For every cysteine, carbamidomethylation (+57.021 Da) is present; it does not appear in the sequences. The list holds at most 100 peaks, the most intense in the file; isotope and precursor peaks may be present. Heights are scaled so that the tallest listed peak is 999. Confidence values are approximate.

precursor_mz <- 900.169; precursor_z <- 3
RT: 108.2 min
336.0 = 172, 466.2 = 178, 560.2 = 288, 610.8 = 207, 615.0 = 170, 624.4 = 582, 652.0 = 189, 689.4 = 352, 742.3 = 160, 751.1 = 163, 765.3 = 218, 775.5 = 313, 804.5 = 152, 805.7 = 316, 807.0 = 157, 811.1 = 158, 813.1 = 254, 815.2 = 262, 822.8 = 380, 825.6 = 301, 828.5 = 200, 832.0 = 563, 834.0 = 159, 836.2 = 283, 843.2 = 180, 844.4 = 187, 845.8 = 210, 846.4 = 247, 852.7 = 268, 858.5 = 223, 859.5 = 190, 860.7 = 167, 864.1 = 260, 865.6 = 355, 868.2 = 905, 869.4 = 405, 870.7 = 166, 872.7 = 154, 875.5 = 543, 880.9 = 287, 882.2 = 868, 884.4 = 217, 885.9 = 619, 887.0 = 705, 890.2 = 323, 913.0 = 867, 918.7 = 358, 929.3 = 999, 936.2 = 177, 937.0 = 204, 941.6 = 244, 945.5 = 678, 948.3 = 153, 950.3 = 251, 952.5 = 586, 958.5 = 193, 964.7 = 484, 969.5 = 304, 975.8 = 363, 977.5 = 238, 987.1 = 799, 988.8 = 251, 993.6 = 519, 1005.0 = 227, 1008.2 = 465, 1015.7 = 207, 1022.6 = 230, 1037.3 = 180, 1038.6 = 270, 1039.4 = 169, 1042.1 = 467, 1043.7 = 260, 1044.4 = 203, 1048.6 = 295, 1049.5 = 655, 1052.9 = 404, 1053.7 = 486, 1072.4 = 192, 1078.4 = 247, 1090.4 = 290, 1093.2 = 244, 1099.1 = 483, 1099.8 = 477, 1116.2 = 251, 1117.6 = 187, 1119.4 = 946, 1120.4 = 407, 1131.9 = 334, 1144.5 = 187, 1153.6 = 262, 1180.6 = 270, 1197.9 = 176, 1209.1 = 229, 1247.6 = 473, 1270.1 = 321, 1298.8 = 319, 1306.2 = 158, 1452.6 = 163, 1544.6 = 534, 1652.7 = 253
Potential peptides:
#1 ISTSLPVLDLIDAIQPGSINYDLLK - 75%
Ions assigned:
- y6, 765.3
- y9, 1022.6
- y10, 1119.4
- y11, 1247.6
- y11^2+, 624.4
- y16^2+, 887.0
- y20^2+, 1099.1
- b17-H2O^2+, 858.5
- b19-H2O^2+, 958.5
- b20-H2O^2+, 1015.7
- y10 iso1, 1120.4

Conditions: For digestion, trypsin was used. The fragments were produced by CID. Fragment masses are of low resolution, good to about 0.5 m/z.